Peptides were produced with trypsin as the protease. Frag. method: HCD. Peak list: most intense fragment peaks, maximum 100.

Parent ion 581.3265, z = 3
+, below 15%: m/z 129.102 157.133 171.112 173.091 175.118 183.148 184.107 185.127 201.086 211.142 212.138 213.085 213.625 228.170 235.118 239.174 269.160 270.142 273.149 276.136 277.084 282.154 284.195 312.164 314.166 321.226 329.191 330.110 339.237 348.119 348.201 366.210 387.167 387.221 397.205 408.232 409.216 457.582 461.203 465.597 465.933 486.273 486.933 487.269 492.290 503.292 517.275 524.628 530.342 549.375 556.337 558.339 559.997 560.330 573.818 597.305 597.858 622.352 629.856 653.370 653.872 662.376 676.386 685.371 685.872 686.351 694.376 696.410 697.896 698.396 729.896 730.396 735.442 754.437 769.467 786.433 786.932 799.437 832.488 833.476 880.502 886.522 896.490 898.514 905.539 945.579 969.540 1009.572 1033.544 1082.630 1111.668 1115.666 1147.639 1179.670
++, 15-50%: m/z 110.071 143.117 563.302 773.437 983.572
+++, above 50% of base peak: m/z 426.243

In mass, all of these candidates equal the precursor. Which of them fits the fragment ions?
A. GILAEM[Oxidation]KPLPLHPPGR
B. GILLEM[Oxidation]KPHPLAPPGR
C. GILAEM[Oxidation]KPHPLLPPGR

A
The counts of b and y ions that match are 22 for A, 9 for B and 15 for C.

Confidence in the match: near certain
Annotated peaks: {"y4": 426.243, "y9": 983.572, "a2": 143.117, "y7": 773.437, "imm(H)": 110.071, "y5": 563.302, "b2": 171.112, "b3": 284.195, "y7^2": 387.221, "y3": 329.191, "y5^2": 282.154, "y4^2": 213.625, "y9^2": 492.290, "y4-H2O": 408.232, "y13^2 M+1": 730.396, "internal M[Oxidation]K": 276.136, "b13-H2O^2": 698.396, "y13-CH4SO^2": 697.896, "y13^2": 729.896, "b9": 969.540, "y14-CH4SO^2": 754.437, "internal LA": 185.127, "y10^2": 556.337, "y4-NH3": 409.216, "internal PL-CO": 183.148, "internal PL": 211.142, "y1": 175.118, "y11-CH4SO^2": 597.858, "internal PLPLH": 558.339, "internal LA-CO": 157.133, "y12-CH4SO^2": 662.376, "y6": 676.386, "y14^2 M+1": 786.932, "y12^2": 694.376, "y11^2": 629.856, "y14^3": 524.628, "internal PLH": 348.201, "y14^2": 786.433, "b11": 1179.670, "internal AEM[Oxidation]": 348.119, "internal EM[Oxidation]": 277.084, "y3-NH3": 312.164, "prec-CH4SO^3 M+1": 560.330, "y13^3 M+1": 487.269, "b9-CH4SO": 905.539, "y10": 1111.668, "prec-CH4SO^3": 559.997, "internal AE": 201.086, "internal HP": 235.118, "y8": 886.522, "internal AE-CO": 173.091, "internal LAEM[Oxidation]": 461.203, "internal M[Oxidation]KPL": 486.273, "y12-H2O^2 M+1": 685.872, "internal KPL": 339.237, "y12-H2O^2": 685.371, "y13^3": 486.933, "internal AEM[Oxidation]-H2O": 330.110}